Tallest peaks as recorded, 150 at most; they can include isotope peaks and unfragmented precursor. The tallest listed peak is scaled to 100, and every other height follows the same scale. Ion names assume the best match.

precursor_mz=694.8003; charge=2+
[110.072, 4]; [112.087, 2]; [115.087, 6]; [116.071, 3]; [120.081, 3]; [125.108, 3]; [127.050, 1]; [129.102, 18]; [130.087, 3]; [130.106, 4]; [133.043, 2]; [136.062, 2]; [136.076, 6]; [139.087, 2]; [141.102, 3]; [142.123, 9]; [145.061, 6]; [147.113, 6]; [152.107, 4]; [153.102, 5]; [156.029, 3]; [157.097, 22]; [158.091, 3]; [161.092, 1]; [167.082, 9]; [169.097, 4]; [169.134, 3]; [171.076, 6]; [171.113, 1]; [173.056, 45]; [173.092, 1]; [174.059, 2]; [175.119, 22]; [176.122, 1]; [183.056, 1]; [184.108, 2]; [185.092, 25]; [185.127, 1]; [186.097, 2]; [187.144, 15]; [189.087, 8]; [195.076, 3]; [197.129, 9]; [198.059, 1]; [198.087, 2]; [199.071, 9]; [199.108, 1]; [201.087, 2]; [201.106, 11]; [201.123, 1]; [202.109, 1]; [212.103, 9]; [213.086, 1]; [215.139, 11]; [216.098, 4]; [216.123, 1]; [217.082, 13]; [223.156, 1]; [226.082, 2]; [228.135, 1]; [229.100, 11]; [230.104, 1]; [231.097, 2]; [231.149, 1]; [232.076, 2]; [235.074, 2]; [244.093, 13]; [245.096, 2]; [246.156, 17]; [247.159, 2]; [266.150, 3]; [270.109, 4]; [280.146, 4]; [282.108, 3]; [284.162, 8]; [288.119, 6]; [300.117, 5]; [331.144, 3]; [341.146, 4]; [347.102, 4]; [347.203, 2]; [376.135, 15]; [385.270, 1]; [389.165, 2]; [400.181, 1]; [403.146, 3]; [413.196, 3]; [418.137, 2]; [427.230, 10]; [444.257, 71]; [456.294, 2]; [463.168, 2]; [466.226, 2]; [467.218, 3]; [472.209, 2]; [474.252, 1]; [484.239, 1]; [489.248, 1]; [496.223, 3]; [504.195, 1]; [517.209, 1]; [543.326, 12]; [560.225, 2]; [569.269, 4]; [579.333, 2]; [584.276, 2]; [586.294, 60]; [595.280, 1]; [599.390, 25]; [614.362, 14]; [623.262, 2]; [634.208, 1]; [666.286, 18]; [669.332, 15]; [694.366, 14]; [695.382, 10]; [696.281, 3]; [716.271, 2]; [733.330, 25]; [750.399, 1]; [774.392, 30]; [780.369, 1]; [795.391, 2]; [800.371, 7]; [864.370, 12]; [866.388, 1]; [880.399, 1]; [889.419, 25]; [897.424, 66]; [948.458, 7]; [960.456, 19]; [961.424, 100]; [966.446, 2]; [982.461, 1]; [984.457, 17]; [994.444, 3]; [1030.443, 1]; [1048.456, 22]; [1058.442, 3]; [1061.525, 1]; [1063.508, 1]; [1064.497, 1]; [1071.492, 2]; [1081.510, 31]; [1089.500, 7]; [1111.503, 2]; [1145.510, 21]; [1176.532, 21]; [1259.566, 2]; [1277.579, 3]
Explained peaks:
- 175.119: y1
- 246.156: y2
- 586.294: y5
- 733.330: y6
- 864.370: y7
- 961.424: y8
- 1048.456: y9
- 1145.510: y10
- 173.056: b2
- 244.093: b3
- 341.146: b4
- 158.091: y1-NH3
- 569.269: y5-NH3
- 669.332: y6-CH4SO
- 800.371: y7-CH4SO
- 897.424: y8-CH4SO
- 984.457: y9-CH4SO
- 1030.443: y9-H2O
- 1081.510: y10-CH4SO
- 226.082: b3-H2O
- 145.061: a2
- 216.098: a3
- 376.135: int. PMM(+15.99)
- 463.168: int. SPMM(+15.99)
- 560.225: int. PSPMM(+15.99)
- 716.271: int. PMM(+15.99)PNE
- 112.087: immonium R-NH3
- 174.059: b2 iso1
- 176.122: y1 iso1
- 245.096: b3 iso1
- 247.159: y2 iso1
Shortlist:
1) DGAPSPMM(+15.99)PNEAR, secure
Chemical formula: C55H89N17O21S2
Calculated monoisotopic mass: 1387.5860 Da
Share of listed intensity explained: 44%
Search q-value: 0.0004
Neutral mass: 1387.586 Da

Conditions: Organisms in this study: Spodoptera frugiperda and Trichoplusia ni. Experimental condition: strain: Sf21; material: cells; extract: tryptic peptides, high pH reversed-phase prefractionated; method: MaxQuant Andromeda peak list, HCD FTMS. Digest: trypsin. Fragment m/z values are singly charged equivalents where a charge could be assigned, and as recorded otherwise.